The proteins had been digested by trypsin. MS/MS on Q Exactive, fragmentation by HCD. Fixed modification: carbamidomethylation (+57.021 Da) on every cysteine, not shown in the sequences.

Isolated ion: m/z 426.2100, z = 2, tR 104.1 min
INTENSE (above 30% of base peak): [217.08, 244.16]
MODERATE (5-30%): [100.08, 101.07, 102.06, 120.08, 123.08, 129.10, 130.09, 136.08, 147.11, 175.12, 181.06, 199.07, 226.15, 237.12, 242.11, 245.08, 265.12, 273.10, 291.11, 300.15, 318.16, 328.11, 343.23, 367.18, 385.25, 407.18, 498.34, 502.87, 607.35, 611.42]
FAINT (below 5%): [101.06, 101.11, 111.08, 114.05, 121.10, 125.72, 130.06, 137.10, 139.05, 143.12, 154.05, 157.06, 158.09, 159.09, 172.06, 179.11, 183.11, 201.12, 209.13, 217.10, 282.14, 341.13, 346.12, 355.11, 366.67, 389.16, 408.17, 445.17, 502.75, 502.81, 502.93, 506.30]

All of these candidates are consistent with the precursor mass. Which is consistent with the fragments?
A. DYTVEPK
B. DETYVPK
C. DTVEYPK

B
In terms of matched b and y ions, the counts are 2 for A, 7 for B and 3 for C.

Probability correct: 0.98
Fragment assignments: 244.16 -> y2, 217.08 -> a2, 129.10 -> y1-H2O, 147.11 -> y1, 136.08 -> imm. Y, 245.08 -> b2, 226.15 -> y2-H2O, 265.12 -> internal-TY, 237.12 -> internal-TY-CO, 102.06 -> imm. E, 343.23 -> y3, 607.35 -> y5, 130.09 -> y1-NH3, 328.11 -> b3-H2O, 506.30 -> y4, 101.11 -> imm. K, 346.12 -> b3